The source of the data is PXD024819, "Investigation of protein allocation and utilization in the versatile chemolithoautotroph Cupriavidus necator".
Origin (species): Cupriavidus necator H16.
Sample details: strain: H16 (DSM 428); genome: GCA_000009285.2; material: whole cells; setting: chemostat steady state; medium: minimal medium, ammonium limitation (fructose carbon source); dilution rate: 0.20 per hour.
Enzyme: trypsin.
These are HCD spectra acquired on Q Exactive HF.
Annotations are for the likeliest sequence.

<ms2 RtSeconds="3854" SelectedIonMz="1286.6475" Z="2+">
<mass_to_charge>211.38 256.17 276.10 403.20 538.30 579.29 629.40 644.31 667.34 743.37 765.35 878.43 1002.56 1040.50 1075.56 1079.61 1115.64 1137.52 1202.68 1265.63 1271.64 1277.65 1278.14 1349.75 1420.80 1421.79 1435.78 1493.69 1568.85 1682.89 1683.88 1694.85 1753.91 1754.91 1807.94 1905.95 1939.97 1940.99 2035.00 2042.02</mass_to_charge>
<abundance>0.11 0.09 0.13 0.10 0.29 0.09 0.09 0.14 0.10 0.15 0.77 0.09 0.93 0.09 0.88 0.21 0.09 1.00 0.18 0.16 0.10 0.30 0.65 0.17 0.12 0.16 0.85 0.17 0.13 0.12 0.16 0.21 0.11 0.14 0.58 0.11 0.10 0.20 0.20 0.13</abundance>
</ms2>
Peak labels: y4 = 538.30, y5 +E = 667.34, y9 = 1079.61, y12 +INE = 1435.78, y15 +SGD = 1694.85, y16 +I = 1807.94, y19++ +RAD = 1075.56, b5 = 579.29, b7 +AD = 765.35, b8 +I = 878.43, b11 +SGD = 1137.52, b14 +INE = 1493.69, b18 = 1905.95, b19 +E = 2035.00, precursor-H2O++ = 1277.65, precursor-NH3++ = 1278.14
Interpretation: [-17.0265]-QVPDRADISGDINESLIVELYSR
Confidence in the match: 90%
Molecular formula: C111H178N30O40 | Precursor error: -0.5 ppm | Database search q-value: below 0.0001 | Taxon: Cupriavidus necator | Precursor neutral mass: 2571.280 Da | Residues the ladder does not order: Q1-D4, A6-D7, S9-D11, I12-E14, S15-V18, L20-R23